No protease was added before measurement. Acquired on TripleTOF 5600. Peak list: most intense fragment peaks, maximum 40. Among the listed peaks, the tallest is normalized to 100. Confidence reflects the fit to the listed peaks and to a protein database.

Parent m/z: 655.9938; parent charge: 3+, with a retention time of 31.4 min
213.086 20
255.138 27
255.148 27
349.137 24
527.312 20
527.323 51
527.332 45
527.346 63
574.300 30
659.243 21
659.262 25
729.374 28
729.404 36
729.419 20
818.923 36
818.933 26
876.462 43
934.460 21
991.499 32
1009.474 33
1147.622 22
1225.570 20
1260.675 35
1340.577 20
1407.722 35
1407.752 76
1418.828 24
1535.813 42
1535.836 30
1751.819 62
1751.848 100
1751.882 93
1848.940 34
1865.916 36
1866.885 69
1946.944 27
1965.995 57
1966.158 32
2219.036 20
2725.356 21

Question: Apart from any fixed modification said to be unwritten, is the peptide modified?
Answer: No, nothing to report.

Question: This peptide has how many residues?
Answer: A total of 17 residues.

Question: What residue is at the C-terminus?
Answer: Arginine, written R.

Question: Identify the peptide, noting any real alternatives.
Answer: VDDTQFLRFDSDAAIPR
Probability correct: 99%

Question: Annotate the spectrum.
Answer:
mz,ion
1751.882,y(15)
1407.752,y(12)
1866.885,y(16)
1965.995,p
527.332,y(5)
876.462,y(15) 2+
1535.813,y(13)
818.923,y(14) 2+
1260.675,y(11)
1848.940,y(16)-H2O
991.499,y(9)
574.300,y(10) 2+
729.374,y(7)
255.148,y(2)-NH3
1147.622,y(10)

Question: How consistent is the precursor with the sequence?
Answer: Referenced to the computed m/z of 655.9937, the error is +0.2 ppm.

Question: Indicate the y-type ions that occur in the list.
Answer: y5, y7, y9, y10, y11, y12, y13, y14, y15 and y16.

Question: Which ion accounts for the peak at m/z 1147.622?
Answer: Peak m/z 1147.622 -> y(10): the last 10 residues (RFDSDAAIPR), charge 1+.

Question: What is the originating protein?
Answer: HLA class I histocompatibility antigen, alpha chain F (HLA-F, P30511), residues 49 to 65.